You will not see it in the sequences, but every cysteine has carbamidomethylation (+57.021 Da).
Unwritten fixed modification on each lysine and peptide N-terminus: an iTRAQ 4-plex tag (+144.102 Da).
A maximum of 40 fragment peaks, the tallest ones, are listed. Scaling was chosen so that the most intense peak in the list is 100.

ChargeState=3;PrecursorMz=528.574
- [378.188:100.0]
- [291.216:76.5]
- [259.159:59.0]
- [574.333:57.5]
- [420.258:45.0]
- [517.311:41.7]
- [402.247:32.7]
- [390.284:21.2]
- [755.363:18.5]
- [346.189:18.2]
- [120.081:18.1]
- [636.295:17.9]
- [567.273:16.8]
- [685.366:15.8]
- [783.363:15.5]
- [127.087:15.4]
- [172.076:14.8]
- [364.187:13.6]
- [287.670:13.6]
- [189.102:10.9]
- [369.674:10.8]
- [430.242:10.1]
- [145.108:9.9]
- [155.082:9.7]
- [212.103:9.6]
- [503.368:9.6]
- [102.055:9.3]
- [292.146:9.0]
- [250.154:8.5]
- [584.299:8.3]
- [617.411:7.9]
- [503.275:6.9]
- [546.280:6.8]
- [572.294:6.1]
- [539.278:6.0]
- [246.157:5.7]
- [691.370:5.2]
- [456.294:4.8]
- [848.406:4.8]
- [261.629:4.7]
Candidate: M(+15.99)QFS(+79.97)FEGPEK
How sure: firm
Mods: oxidation on M1 and phosphorylation on S4
Elemental formula: C62[13C]6H103N14[15N]2O23PS
Cleavages seen: 6 of 9
Protein: IQ motif and SEC7 domain-containing protein 1 (IQSEC1, Q6DN90)
Location: 177-186
Taxon: Homo sapiens
Measured neutral mass: 1582.700 Da
Residues whose order the peaks leave open: Q2-F3, S4-E6
Ion assignments: 102.06 imm(E), 120.08 imm(F), 127.09 GP-CO internal, 145.11 tag ion, 155.08 GP internal, 250.15 y3-H2O++, 259.16 y3++, 287.67 y4++, 291.22 y1+, 292.15 b1+, 402.25 y2-H2O+, 420.26 y2+, 503.28 b3-CH4SO+, 517.31 y3+, 539.28 a3+, 567.27 b3+, 574.33 y4+, 636.30 b4-H3PO4+, 685.37 y5-H2O+, 783.36 b5-H3PO4+

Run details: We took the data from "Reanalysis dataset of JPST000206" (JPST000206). Species sampled: Homo sapiens. Proteins were digested with trypsin. Instrument | LTQ Orbitrap Velos.